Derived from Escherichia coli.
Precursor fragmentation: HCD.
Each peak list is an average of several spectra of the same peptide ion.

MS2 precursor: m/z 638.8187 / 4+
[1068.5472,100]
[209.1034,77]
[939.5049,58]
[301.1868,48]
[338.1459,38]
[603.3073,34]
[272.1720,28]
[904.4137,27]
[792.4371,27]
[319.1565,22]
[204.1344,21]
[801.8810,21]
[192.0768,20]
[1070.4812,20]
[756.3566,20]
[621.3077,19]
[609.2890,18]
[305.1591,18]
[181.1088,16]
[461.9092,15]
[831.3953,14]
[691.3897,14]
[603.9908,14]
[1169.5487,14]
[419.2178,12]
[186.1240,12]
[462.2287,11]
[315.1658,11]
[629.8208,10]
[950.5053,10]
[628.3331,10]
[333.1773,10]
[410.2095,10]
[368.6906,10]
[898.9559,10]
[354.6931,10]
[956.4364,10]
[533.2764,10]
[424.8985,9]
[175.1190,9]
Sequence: GKEQH(+57.02)VTIPAHQVNAEFFEEGK [60%] or (+57.02)-GKEQHVTIPAHQVNAEFFEEGK [20%] or GKE(+57.02)QHVTIPAHQVNAEFFEEGK [15%] or GK(+57.02)EQHVTIPAHQVNAEFFEEGK [5%]
These differ only in where the modification sits.
Taxon: Escherichia coli
Fragment matches (first sequence):
b2 186.1240
y2 204.1344
b3 315.1658
b5^2+ 319.1565
y3 333.1773
b6^2+ 368.6906
b7-18^2+ 410.2095
b7^2+ 419.2178
b12^3+ 461.9092
PAHQV internal 533.2764
y5 609.2890
b11^2+ 628.3331
y6 756.3566
y14^2+ 801.8810
b16^2+ 898.9559
b8 950.5053
y8 956.4364
y9 1070.4812
y10 1169.5487